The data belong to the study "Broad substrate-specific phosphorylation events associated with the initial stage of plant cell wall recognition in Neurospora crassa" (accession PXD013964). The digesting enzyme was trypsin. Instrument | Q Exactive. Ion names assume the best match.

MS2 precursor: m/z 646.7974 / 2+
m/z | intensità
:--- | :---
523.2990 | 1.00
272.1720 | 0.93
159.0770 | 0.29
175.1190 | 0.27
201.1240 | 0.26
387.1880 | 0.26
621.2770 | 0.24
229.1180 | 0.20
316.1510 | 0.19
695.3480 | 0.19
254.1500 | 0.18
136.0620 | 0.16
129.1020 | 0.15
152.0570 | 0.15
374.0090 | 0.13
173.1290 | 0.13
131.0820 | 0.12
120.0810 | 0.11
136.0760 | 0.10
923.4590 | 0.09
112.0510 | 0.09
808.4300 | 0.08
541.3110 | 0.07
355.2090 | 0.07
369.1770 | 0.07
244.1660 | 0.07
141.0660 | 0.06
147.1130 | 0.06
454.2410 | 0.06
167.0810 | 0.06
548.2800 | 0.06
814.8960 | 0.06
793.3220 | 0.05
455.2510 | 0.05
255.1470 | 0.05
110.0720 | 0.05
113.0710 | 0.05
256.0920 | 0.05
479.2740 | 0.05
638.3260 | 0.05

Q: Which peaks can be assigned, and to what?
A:
m/z 175.1190: y1
m/z 272.1720: y2
m/z 621.2770: y5
m/z 793.3220: y7
m/z 159.0770: b2
m/z 387.1880: b4
m/z 255.1470: y2-NH3
m/z 355.2090: y3-H3PO4
m/z 523.2990: y5-H3PO4
m/z 638.3260: y6-H3PO4
m/z 695.3480: y7-H3PO4
m/z 808.4300: y8-H3PO4
m/z 141.0660: b2-H2O
m/z 254.1500: b3-H2O
m/z 369.1770: b4-H2O
m/z 131.0820: a2
m/z 244.1660: a3
m/z 173.1290: SL-CO internal
m/z 201.1240: SL internal
m/z 229.1180: LD internal
m/z 316.1510: SLD internal

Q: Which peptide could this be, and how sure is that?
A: ASLDIGDPAT(ph)PR
P(correct): 99%

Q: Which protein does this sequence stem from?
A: Guanine nucleotide exchange factor Vps9 (NCU07301, V5IMU4), residues 602 to 613.

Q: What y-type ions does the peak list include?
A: y1, y2, y5 and y7.

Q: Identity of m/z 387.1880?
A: Ion b4 is the peak at m/z 387.1880: the first 4 residues (ASLD), charge 1+.

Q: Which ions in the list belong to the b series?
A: b2 and b4.